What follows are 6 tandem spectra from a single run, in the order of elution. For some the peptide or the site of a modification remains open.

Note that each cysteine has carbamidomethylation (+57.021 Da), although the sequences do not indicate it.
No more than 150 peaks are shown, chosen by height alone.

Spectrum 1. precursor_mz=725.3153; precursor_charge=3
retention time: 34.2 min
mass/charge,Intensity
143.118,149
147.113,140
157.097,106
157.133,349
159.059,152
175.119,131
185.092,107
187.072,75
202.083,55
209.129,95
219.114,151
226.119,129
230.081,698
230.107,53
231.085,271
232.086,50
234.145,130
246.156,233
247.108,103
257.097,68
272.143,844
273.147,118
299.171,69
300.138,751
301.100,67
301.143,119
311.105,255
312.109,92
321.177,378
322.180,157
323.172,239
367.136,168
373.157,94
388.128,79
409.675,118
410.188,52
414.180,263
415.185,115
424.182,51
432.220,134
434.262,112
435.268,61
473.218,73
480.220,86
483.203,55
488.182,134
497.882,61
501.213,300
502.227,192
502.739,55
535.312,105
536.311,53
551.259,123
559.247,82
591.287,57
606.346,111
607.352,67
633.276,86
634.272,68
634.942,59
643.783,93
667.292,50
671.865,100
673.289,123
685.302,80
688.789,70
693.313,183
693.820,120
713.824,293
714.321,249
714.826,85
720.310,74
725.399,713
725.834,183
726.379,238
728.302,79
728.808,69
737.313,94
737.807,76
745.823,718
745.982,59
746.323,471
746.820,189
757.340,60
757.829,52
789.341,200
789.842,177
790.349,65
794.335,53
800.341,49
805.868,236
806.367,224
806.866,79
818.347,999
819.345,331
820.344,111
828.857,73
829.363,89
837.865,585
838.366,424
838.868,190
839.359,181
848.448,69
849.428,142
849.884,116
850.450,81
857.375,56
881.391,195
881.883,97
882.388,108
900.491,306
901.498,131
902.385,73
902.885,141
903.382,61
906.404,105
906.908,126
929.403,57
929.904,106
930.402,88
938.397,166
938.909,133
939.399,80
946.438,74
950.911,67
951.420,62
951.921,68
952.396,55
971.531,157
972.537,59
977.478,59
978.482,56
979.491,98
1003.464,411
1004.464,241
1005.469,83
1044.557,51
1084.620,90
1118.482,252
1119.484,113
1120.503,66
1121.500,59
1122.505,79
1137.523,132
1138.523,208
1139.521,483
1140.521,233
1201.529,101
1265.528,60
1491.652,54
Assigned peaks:
mz,ion
175.119,y1
246.156,y2
432.220,y4
818.347,y7
409.675,y7(2+)
946.438,y8
1003.464,y9
300.138,b2
414.180,b3
501.213,b4
685.302,b6
800.341,y7-H2O
929.403,y8-NH3
828.857,y15-NH3(2+)
483.203,b4-H2O
667.292,b6-H2O
272.143,a2
473.218,a4
273.147,a2 M+1
301.143,b2 M+1
415.185,b3 M+1
819.345,y7 M+1
820.344,y7 M+2
829.363,y15-NH3(2+) M+1
1004.464,y9 M+1
1005.469,y9 M+2
Proposed peptides:
* (+26.02)-LCNSPSPQM(+15.99)NGKPCEGEAR (very likely)
PTMs: an acetaldehyde adduct on the N-terminus and oxidation on M9 | Intensity explained: 25% | Backbone bonds with an ion: 10 of 18 | Protein match: Thrombospondin-1 (Thbs1, P35441) | Order not fixed by the main ion series: L1-C2, P5-S6, P7-N10, P13-E15, G16-E17

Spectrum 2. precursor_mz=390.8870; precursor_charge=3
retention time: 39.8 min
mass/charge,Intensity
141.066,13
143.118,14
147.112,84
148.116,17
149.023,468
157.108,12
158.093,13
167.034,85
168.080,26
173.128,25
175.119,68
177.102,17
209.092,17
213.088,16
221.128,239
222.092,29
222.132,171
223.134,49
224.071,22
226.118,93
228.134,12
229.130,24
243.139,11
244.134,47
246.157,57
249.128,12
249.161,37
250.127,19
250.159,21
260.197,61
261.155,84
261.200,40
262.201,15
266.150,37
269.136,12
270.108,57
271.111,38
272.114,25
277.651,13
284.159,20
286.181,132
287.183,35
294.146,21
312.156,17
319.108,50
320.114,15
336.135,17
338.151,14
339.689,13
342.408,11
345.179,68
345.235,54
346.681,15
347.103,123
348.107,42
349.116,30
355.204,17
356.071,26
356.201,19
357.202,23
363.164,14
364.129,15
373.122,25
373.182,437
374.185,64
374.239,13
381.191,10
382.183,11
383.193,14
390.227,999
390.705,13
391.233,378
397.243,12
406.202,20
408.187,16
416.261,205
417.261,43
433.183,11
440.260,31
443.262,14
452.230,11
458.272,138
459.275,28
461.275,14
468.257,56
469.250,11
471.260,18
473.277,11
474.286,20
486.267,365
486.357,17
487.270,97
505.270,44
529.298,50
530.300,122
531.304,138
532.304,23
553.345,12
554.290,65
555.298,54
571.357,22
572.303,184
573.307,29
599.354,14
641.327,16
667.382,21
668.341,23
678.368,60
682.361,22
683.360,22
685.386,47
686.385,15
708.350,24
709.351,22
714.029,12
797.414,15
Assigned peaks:
mz,ion
147.112,y1
261.155,y2
374.239,y3
461.275,y4
572.303,y5
685.386,y6
373.182,b3
486.267,b4
599.354,b5
797.414,b7
443.262,y4-H2O
554.290,y5-H2O
277.651,y5-H2O(2+)
667.382,y6-H2O
468.257,b4-H2O
458.272,a4
571.357,a5
294.146,int LE(-18.01)S-H2O
312.156,int LE(-18.01)S
148.116,y1 M+1
374.185,b3 M+1
459.275,a4 M+1
487.270,b4 M+1
573.307,y5 M+1
686.385,y6 M+1
Proposed peptides:
* RSELLE(-18.01)SLNK (likely)
* RSELLES(-18.01)LNK (long shot)
Positional isomers that this scan does not fully resolve.
Protein match: Pregnancy zone protein (Pzp, Q61838)

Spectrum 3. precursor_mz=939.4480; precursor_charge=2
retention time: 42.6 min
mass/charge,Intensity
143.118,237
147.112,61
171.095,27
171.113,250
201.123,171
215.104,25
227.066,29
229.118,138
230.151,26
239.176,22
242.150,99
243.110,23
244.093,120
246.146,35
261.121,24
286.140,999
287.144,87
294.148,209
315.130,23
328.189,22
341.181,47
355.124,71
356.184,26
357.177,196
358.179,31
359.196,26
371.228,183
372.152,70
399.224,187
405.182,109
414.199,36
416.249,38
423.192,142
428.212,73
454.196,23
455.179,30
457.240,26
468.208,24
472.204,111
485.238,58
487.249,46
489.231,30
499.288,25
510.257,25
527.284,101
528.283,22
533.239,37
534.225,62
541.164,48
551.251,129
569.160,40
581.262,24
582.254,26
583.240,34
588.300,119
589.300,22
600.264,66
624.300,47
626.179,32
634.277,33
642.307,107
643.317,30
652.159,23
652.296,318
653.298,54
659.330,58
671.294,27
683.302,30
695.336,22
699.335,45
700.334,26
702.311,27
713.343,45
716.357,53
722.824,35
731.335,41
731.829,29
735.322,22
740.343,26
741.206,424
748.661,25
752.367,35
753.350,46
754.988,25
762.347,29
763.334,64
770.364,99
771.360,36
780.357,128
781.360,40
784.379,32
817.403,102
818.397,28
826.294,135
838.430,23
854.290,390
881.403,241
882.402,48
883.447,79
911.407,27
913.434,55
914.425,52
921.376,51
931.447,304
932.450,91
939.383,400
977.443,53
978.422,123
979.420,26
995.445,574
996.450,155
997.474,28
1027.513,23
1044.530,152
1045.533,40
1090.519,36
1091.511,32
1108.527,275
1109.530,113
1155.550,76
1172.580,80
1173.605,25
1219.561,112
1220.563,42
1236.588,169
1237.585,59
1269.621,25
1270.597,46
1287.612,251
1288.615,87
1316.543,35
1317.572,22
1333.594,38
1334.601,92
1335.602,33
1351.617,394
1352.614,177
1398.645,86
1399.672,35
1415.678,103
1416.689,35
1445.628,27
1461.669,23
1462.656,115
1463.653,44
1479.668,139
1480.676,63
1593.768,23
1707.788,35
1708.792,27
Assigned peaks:
mz,ion
147.112,y1
294.148,y2
423.192,y3
551.251,y4
652.296,y5
780.357,y6
881.403,y7
995.445,y8
1108.527,y9
1236.588,y10
1351.617,y11
1479.668,y12
740.343,y12(2+)
1707.788,y14
171.113,b2
286.140,b3
399.224,b4
527.284,b5
642.307,b6
770.364,b7
883.447,b8
230.151,y2-CH4SO
405.182,y3-H2O
487.249,y4-CH4SO
533.239,y4-H2O
534.225,y4-NH3
588.300,y5-CH4SO
716.357,y6-CH4SO
762.347,y6-H2O
763.334,y6-NH3
817.403,y7-CH4SO
931.447,y8-CH4SO
977.443,y8-H2O
978.422,y8-NH3
1044.530,y9-CH4SO
1090.519,y9-H2O
1219.561,y10-NH3
1287.612,y11-CH4SO
1333.594,y11-H2O
1334.601,y11-NH3
1415.678,y12-CH4SO
1461.669,y12-H2O
1462.656,y12-NH3
731.335,y12-H2O(2+)
510.257,b5-NH3
624.300,b6-H2O
752.367,b7-H2O
753.350,b7-NH3
143.118,a2
371.228,a4
499.288,a5
201.123,int DL-CO
215.104,int VD
229.118,int DL
242.150,int LQ
244.093,int QD
328.189,int VDL
357.177,int DLQ
372.152,int QDQ
457.240,int QINT
472.204,int DLQD
485.238,int LQDQ
287.144,b3 M+1
358.179,int DLQ M+1
528.283,b5 M+1
589.300,y5-CH4SO M+1
653.298,y5 M+1
781.360,y6 M+1
882.402,y7 M+1
932.450,y8-CH4SO M+1
979.420,y8-NH3 M+1
996.450,y8 M+1
1045.533,y9-CH4SO M+1
1109.530,y9 M+1
1220.563,y10-NH3 M+1
1237.585,y10 M+1
1288.615,y11-CH4SO M+1
1335.602,y11-NH3 M+1
1352.614,y11 M+1
1416.689,y12-CH4SO M+1
1463.653,y12-NH3 M+1
1480.676,y12 M+1
1708.792,y14 M+1
Proposed peptides:
* AVDLQDQINTQTQEM(+15.99)K (near certain)
PTMs: oxidation on M15 | Intensity explained: 73% | Backbone bonds with an ion: 14 of 15 | Protein match: Apolipoprotein A-IV (Apoa4, P06728) | Order not fixed by the main ion series: A1-V2

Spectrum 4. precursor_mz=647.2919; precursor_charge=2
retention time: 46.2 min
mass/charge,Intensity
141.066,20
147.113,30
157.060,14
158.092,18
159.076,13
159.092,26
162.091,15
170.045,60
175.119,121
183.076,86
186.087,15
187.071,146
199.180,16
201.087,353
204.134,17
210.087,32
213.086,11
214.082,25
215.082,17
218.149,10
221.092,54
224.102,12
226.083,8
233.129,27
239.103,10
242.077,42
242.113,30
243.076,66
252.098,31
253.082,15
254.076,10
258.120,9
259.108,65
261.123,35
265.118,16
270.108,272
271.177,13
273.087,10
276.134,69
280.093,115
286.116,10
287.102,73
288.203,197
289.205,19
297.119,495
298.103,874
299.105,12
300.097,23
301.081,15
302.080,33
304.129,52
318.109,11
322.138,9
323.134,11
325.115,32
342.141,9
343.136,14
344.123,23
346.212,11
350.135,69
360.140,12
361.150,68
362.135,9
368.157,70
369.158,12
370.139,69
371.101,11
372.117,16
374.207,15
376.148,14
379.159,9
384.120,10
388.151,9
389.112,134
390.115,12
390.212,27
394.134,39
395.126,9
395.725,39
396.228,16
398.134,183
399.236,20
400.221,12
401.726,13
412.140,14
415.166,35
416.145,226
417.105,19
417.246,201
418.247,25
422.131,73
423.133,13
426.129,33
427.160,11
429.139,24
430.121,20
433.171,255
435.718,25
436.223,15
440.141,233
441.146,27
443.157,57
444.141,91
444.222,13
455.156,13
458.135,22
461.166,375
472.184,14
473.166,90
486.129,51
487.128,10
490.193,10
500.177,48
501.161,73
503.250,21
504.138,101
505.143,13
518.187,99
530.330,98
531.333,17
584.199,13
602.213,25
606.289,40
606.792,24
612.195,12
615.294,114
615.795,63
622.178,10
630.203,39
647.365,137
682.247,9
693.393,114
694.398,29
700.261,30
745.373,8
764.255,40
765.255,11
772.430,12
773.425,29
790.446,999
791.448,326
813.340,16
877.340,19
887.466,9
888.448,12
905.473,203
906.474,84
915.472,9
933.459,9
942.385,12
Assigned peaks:
mz,ion
175.119,y1
288.203,y2
417.246,y3
530.330,y4
693.393,y5
790.446,y6
395.725,y6(2+)
905.473,y7
242.077,b3
389.112,b4
504.138,b5
764.255,b7
877.340,b8
158.092,y1-NH3
271.177,y2-NH3
399.236,y3-H2O
400.221,y3-NH3
772.430,y6-H2O
773.425,y6-NH3
887.466,y7-H2O
888.448,y7-NH3
325.115,b4-CH4SO
371.101,b4-H2O
440.141,b5-CH4SO
486.129,b5-H2O
700.261,b7-CH4SO
813.340,b8-CH4SO
942.385,b9-CH4SO
157.060,a2
214.082,a3
615.294,precursor-CH4SO(2+)
302.080,int D(-18.01)GM(+15.99)
374.207,int PYI
376.148,int DPY
417.105,int D(-18.01)GM(+15.99)D
503.250,int PYIE
289.205,y2 M+1
390.115,b4 M+1
396.228,y6(2+) M+1
418.247,y3 M+1
441.146,b5-CH4SO M+1
487.128,b5-H2O M+1
505.143,b5 M+1
531.333,y4 M+1
615.795,precursor-CH4SO(2+) M+1
694.398,y5 M+1
765.255,b7 M+1
791.448,y6 M+1
906.474,y7 M+1
Proposed peptides:
* SD(-18.01)GM(+15.99)DPYIELR (toss-up)
* S(-18.01)DGM(+15.99)DPYIELR (toss-up)
Positional isomers that this scan does not fully resolve.
Protein match: Chemokine subfamily B Cys-X-Cys (Ppbp, Q9EQI5)

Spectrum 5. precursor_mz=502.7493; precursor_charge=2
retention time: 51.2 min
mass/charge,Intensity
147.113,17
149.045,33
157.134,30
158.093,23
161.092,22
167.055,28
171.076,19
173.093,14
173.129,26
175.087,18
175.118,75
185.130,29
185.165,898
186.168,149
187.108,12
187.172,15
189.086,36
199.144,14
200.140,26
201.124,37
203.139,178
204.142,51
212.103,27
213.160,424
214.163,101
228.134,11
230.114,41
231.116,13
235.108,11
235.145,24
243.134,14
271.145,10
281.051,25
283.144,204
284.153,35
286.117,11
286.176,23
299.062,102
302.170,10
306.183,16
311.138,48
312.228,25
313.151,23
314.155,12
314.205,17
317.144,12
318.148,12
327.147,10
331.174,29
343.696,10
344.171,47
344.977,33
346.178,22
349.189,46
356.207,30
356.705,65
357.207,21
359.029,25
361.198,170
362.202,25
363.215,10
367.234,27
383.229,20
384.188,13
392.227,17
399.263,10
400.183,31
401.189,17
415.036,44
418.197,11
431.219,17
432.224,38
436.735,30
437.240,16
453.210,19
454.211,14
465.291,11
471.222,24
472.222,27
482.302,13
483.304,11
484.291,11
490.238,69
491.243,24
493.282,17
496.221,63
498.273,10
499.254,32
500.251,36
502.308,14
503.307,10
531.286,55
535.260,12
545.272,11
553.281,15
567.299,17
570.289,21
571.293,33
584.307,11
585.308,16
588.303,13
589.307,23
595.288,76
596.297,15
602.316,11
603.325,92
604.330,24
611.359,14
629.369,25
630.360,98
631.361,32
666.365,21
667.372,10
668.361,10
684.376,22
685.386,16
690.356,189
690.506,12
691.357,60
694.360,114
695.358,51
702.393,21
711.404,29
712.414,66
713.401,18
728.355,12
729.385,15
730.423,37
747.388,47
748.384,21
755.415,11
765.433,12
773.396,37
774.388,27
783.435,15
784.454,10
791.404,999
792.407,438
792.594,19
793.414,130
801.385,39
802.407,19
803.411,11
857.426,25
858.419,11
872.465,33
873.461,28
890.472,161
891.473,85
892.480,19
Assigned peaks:
mz,ion
147.113,y1
349.189,y2
496.221,y3
595.288,y4
694.360,y5
857.426,y6
311.138,b2
331.174,y2-H2O
432.224,y3-CH4SO
630.360,y5-CH4SO
283.144,a2
596.297,y4 M+1
631.361,y5-CH4SO M+1
695.358,y5 M+1
Proposed peptides:
* FYVVM(+15.99)W(+15.99)K (toss-up)

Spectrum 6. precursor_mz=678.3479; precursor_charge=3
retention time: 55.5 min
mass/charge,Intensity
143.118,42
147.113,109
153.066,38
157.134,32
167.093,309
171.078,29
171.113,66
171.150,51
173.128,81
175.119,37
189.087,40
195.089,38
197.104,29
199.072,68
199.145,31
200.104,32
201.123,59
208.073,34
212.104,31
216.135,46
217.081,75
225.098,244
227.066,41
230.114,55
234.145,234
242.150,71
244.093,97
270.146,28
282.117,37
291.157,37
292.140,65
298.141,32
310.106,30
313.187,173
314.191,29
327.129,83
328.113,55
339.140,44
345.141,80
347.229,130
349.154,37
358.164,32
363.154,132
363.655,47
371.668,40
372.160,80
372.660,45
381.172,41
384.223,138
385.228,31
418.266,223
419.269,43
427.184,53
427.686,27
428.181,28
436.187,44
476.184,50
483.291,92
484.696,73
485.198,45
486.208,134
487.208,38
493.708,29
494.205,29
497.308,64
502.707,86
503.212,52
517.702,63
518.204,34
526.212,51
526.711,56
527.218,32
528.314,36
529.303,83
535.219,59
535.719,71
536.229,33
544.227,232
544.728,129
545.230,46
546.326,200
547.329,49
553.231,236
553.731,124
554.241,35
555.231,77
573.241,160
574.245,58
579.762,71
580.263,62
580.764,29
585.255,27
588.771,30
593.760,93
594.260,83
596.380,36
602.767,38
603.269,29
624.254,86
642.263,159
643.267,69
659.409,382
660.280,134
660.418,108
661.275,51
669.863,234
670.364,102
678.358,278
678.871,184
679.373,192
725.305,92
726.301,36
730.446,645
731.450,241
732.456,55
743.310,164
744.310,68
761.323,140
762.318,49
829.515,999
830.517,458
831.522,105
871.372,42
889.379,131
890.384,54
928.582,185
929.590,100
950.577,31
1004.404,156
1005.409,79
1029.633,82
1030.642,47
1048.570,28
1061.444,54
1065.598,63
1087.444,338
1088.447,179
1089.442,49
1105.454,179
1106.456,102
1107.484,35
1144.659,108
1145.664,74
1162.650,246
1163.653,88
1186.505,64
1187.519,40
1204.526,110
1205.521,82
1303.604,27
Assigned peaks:
mz,ion
147.113,y1
234.145,y2
347.229,y3
418.266,y4
546.326,y5
659.409,y6
730.446,y7
829.515,y8
928.582,y9
1029.633,y10
1144.659,y11
225.098,b2
282.117,b3
339.140,b4
486.208,b5
573.241,b6
660.280,b7
761.323,b8
889.379,b9
1004.404,b10
502.707,b10(2+)
1105.454,b11
553.231,b11(2+)
1204.526,b12
602.767,b12(2+)
216.135,y2-H2O
201.123,y4-NH3(2+)
528.314,y5-H2O
529.303,y5-NH3
555.231,b6-H2O
642.263,b7-H2O
743.310,b8-H2O
372.160,b8-H2O(2+)
871.372,b9-H2O
436.187,b9-H2O(2+)
1087.444,b11-H2O
544.227,b11-H2O(2+)
1186.505,b12-H2O
593.760,b12-H2O(2+)
197.104,a2
143.118,int VA-CO
167.093,int HG-CO
171.078,int ST-H2O
171.113,int VA
171.150,int VV-CO
189.087,int ST
195.089,int HG
199.072,int DT-H2O
199.145,int VV
200.104,int QA
212.104,int TQ-H2O
217.081,int DT
230.114,int TQ
242.150,int LQ
244.093,int QD
313.187,int ALQ
327.129,int TQD-H2O
345.141,int TQD
384.223,int ALQA
314.191,int ALQ M+1
372.660,b8-H2O(2+) M+1
385.228,int ALQA M+1
419.269,y4 M+1
487.208,b5 M+1
503.212,b10(2+) M+1
544.728,b11-H2O(2+) M+1
545.230,b11-H2O(2+) M+2
547.329,y5 M+1
553.731,b11(2+) M+1
574.245,b6 M+1
594.260,b12-H2O(2+) M+1
603.269,b12(2+) M+1
643.267,b7-H2O M+1
660.418,y6 M+1
731.450,y7 M+1
732.456,y7 M+2
744.310,b8-H2O M+1
830.517,y8 M+1
831.522,y8 M+2
890.384,b9 M+1
929.590,y9 M+1
1005.409,b10 M+1
1030.642,y10 M+1
1088.447,b11-H2O M+1
1089.442,b11-H2O M+2
1106.456,b11 M+1
1145.664,y11 M+1
1205.521,b12 M+1
Proposed peptides:
* SHGGFSSTQDTVVALQALSK (near certain)
PTMs: none | Intensity explained: 73% | Backbone bonds with an ion: 18 of 19 | Protein match: Pregnancy zone protein (Pzp, Q61838) | Order not fixed by the main ion series: S1-H2

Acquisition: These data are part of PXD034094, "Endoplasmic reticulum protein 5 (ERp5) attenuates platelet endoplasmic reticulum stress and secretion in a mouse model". Sample organism: Mus musculus. Washed mouse platelets stimulated with thrombin (0.5 U/ml, 5 min); releasate and pellet lysed in SDC, reduced, alkylated, trypsin-digested, StageTip cleanup; nanoLC C18 50 cm, 70 min gradient, Orbitrap DDA top-20 HCD. Recorded for this sample: genotype: wild type; material: platelet releasate; treatment: thrombin 0.5 U/ml; time: 5 min; sex: male. Enzyme: trypsin. Peptides were fragmented with HCD and the spectra were recorded on Q Exactive HF.